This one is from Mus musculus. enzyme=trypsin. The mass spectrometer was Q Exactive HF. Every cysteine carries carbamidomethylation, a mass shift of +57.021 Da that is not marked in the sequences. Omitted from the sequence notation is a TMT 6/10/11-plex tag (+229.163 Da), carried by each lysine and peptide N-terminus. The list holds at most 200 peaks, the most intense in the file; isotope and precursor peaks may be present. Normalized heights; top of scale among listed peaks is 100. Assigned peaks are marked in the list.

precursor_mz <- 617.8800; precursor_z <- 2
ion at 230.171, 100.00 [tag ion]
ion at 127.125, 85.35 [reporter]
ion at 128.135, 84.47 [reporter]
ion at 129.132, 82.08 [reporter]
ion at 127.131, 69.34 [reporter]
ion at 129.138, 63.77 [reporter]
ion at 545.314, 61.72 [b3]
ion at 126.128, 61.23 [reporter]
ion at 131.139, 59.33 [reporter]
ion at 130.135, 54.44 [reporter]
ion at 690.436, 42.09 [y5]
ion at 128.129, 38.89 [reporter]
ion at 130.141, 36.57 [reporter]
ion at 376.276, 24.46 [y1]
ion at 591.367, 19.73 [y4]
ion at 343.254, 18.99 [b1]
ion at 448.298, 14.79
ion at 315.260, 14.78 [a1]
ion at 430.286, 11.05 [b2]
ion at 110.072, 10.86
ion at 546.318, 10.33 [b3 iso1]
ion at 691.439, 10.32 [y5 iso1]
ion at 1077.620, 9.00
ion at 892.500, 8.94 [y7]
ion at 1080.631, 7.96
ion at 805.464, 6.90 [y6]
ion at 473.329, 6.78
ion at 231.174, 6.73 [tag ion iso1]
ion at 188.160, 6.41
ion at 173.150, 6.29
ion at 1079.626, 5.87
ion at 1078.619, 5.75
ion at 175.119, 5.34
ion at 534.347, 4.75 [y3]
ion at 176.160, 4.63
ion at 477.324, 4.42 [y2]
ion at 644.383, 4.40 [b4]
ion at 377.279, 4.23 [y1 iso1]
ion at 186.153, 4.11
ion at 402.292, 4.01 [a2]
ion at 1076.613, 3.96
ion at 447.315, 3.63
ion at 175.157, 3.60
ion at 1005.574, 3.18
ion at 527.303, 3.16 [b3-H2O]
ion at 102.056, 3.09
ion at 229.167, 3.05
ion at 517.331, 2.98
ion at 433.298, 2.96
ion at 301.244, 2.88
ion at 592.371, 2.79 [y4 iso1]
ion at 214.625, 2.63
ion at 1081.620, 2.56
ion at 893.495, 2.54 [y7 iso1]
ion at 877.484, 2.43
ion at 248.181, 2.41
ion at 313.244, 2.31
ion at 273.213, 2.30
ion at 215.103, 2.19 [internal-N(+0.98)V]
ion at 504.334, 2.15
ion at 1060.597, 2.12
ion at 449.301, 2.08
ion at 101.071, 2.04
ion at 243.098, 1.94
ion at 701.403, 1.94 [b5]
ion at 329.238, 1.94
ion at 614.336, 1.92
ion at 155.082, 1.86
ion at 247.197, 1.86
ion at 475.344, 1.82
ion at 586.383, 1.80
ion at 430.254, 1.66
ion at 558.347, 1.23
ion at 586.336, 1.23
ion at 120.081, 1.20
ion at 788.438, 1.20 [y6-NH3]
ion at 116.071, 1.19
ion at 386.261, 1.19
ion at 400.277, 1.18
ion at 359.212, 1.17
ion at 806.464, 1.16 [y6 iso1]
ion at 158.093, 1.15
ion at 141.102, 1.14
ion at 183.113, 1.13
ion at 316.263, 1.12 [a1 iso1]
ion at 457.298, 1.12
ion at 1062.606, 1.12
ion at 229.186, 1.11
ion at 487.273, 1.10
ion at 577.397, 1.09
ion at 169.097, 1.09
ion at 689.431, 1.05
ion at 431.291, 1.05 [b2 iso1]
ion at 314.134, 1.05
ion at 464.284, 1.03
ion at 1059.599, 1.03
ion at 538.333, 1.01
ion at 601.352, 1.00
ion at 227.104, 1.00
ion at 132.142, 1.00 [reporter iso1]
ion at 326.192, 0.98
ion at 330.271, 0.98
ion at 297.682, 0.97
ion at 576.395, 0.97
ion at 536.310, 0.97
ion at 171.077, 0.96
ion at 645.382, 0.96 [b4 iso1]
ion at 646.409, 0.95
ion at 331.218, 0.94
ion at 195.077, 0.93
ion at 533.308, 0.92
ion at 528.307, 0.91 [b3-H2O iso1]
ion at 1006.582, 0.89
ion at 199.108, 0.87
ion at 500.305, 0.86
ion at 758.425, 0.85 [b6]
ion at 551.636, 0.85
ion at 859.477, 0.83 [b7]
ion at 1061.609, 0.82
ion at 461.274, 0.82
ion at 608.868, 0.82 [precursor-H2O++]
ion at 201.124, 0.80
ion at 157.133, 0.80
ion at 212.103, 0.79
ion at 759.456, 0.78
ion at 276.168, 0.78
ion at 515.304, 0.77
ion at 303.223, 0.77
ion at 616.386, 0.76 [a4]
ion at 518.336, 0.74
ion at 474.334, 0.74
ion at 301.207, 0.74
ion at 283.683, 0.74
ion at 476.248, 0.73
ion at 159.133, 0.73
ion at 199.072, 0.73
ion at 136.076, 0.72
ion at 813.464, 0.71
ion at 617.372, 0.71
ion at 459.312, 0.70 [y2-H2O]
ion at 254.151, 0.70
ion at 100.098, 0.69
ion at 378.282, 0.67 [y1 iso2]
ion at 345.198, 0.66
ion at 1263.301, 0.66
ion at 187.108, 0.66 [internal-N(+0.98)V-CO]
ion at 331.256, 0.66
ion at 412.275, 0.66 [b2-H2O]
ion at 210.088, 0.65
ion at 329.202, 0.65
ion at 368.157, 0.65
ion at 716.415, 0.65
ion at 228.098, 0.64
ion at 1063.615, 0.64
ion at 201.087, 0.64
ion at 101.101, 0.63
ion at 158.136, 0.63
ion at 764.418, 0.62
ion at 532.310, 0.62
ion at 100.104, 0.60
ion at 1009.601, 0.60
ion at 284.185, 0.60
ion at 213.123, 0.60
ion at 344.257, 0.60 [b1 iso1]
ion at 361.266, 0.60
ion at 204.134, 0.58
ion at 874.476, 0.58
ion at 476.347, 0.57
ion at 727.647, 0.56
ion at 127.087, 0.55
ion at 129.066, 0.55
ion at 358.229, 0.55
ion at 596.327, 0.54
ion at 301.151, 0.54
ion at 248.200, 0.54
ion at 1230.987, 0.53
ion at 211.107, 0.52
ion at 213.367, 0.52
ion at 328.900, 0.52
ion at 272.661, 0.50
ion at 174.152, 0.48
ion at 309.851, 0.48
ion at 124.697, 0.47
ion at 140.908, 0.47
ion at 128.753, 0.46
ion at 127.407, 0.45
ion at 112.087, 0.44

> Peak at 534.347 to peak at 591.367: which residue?
The interval measures 57.020 and matches glycine (G), residue mass 57.021.

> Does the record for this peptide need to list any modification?
Yes, namely deamidation on N3.

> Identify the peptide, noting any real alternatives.
LSN(+0.98)VGGTK, 0.99